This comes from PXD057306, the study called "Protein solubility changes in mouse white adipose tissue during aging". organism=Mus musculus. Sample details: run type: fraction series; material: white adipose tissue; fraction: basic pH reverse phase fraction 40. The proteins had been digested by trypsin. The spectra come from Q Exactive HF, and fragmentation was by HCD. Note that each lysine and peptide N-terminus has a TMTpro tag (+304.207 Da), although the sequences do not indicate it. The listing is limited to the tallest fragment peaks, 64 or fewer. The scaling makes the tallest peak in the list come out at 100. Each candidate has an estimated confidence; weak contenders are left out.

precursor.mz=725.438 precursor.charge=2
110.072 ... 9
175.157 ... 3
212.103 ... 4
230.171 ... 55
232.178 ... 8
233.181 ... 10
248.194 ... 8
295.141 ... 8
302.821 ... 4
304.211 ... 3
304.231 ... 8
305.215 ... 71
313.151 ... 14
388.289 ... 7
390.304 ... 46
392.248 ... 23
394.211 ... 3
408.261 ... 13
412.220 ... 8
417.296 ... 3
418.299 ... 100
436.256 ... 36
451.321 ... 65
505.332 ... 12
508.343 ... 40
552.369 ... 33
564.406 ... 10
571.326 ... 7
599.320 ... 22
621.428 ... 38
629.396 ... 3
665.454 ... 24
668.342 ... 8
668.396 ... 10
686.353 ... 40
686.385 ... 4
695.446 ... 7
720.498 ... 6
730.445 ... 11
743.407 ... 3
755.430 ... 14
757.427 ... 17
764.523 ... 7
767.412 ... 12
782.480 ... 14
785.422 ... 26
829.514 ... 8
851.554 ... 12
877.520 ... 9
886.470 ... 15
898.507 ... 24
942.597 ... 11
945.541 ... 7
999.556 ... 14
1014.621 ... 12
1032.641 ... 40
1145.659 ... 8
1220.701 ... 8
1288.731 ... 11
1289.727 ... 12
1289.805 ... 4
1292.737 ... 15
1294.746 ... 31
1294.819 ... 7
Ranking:
- MYSVLTK: very strong, 99%
Mods: only the fixed ones
Chemical formula: C54[13C]14H114N10[15N]4O17S
Calculated mass: 1448.8558 Da
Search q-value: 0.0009
Observed mass: 1448.861 Da
Residues the ladder does not order: none
Annotation: cleaved tag (305.215), a1 (408.261), b1 (436.256), y1 (451.321), y2 (552.369), a2 (571.326), b2 (599.320), y3 (665.454), b3-H2O (668.342), b3 (686.353), a4 (757.427), y4 (764.523), b4-H2O (767.412), b4 (785.422), y5 (851.554), b5 (898.507), b6 (999.556), y6 (1014.621)
Probably co-isolated: SLYSMIK (2+, m/z 725.44): b2 (505.332), y2 (564.406), b3 (668.396), y3 (695.446), b4 (755.430), y4 (782.480), b5 (886.470), y5 (945.541)